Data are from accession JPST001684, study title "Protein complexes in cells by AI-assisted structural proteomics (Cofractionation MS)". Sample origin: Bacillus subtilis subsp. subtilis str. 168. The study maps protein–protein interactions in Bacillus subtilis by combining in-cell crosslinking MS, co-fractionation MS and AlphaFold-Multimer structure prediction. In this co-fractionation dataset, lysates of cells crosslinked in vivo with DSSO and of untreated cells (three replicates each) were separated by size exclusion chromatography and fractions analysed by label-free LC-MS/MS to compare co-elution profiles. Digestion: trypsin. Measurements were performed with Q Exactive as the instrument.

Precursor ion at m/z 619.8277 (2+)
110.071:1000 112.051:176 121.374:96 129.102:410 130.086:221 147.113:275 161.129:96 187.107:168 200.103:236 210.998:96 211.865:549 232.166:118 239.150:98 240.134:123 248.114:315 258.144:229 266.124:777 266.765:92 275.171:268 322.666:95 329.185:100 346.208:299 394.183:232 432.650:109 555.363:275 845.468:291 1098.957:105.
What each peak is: y1 (147.113); y2 (275.171); y3 (346.208); y8 (845.468); b3 (266.124); b4 (394.183); y1-H2O (129.102); y1-NH3 (130.086); y2-NH3 (258.144); y3-NH3 (329.185); b3-H2O (248.114); int(QA) (200.103); imm H (110.071)
Hits: {"GAHQADSLIAQK": 0.90}
Modifications: none; Formula: C52H87N17O18; Mass error: -0.5 ppm; Share of listed intensity explained: 68%; Bonds covered: 5 of 11; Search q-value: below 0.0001; Taxon: Bacillus subtilis